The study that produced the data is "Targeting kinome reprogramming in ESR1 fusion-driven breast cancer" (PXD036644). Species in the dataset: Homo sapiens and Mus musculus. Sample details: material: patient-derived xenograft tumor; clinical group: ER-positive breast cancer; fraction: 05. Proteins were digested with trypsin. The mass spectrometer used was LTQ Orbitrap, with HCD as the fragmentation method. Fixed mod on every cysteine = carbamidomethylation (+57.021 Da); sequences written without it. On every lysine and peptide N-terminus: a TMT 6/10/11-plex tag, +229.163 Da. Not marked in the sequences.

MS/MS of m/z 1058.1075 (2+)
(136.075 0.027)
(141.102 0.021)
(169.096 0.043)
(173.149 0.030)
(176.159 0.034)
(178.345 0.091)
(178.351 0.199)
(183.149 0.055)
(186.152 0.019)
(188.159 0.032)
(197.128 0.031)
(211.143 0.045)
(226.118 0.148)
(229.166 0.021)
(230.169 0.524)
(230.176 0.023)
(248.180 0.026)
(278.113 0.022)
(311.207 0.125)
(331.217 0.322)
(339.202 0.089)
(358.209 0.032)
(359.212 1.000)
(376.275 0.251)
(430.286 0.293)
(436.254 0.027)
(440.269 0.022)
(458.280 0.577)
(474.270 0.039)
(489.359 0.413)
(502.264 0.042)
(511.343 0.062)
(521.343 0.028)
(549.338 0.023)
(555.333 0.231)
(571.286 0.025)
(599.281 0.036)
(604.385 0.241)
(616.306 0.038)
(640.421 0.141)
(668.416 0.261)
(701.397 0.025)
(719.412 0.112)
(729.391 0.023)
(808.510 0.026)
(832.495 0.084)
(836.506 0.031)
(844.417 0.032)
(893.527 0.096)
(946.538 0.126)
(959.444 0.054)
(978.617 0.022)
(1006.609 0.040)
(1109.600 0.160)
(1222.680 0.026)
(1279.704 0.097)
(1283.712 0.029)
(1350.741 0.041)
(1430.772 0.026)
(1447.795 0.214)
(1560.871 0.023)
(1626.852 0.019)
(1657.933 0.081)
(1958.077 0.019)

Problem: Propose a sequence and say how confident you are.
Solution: EVPLPAGIYNLDDLK (almost certain)

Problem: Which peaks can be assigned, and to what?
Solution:
b1 359.212
b2 458.280
tag ion 230.169
y2 489.359
a1 331.217
a2 430.286
b4 668.416
y1 376.275
y3 604.385
b3 555.333
y11 1447.795
y7 1109.600
internal PAG 226.118
a4 640.421
y6 946.538
y4 719.412
y9 1279.704
b7 893.527
internal LPAG 339.202
y5 832.495
y13 1657.933
internal PL-CO 183.149
internal PL 211.143
internal PA 169.096
internal PAGIY 502.264
y10 1350.741
b8 1006.609
internal PAGIYN 616.306
b6 836.506
internal VP 197.128
b10 1283.712
internal PLPAG 436.254
Imm-Y 136.075
y8 1222.680
y11-NH3 1430.772
a6 808.510
y4-H2O 701.397
internal PLPAGI 549.338
y12 1560.871
internal YN 278.113
a8 978.617
b2-H2O 440.269
internal PA-CO 141.102
b13 1626.852

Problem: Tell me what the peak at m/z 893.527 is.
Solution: That peak, m/z 893.527, is b7: the first 7 residues (EVPLPAG), charge 1+.

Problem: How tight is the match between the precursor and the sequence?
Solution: The calculated m/z is 1058.1087, so the error is -1.2 ppm.

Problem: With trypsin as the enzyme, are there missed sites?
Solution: Count: 0.

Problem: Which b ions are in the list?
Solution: b1, b2, b3, b4, b6, b7, b8, b10 and b13.